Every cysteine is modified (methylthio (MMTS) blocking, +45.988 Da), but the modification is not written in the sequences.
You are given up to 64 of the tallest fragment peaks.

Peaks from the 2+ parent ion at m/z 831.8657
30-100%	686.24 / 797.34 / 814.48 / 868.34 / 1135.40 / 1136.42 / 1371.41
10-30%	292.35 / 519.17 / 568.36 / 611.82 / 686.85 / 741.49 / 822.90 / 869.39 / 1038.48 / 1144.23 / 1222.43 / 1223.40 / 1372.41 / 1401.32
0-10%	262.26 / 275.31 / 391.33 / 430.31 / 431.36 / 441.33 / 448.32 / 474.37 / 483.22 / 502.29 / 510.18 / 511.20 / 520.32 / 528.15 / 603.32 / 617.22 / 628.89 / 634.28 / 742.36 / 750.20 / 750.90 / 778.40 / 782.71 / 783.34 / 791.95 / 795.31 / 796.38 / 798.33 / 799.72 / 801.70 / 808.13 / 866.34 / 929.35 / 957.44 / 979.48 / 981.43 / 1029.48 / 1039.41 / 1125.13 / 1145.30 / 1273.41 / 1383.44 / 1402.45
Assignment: YQCSPGLAYDKESR (0.99)
Modifications: only the fixed ones | Elemental formula: C70H107N19O24S2 | Theoretical neutral mass: 1661.7178 Da | Precursor mass error: -0.6 ppm | Matched intensity: 76% | Bonds covered: 11 of 13 | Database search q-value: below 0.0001 | Protein: Chitin-binding type-2 domain-containing protein (BEMITA_LOCUS8947, A0A9P0AEP4) | Location: 125-138 | Organism: Bemisia tabaci | Stretches of unproven order: K11-E12, S13-R14
Assignments:
  1135.40 y10
  1136.42 y10 isotope
  868.34 y7
  1371.41 y12
  797.34 y6
  686.24 y12(2+)
  568.36 y10(2+)
  519.17 y4
  1372.41 y12 isotope
  822.90 prec-H2O(2+)
  1222.43 y11
  1144.23 b10
  611.82 y11(2+)
  1401.32 b12
  869.39 y7 isotope
  1038.48 y9
  1223.40 y11 isotope
  741.49 y13-H2O(2+)
  634.28 y5
  798.33 y6 isotope
  1402.45 b12 isotope
  1383.44 b12-H2O
  262.26 y2
  866.34 b8
  795.31 b7
  1145.30 b10 isotope
  528.15 b4
  1039.41 y9 isotope
  617.22 y5-NH3
  981.43 y8
  510.18 b4-H2O
  796.38 b7 isotope
  502.29 y4-NH3
  1029.48 b9
  520.32 y4 isotope
  750.20 y13(2+)

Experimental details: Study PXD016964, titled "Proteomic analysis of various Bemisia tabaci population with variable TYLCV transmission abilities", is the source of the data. In terms of species, the sample is from Bemisia tabaci. Experimental condition: material: whole adult insects; medium: cotton seedlings. Proteolysis was carried out with trypsin. The measurements were made on LTQ Orbitrap Velos. The fragment scans are low resolution (about ±0.5 m/z).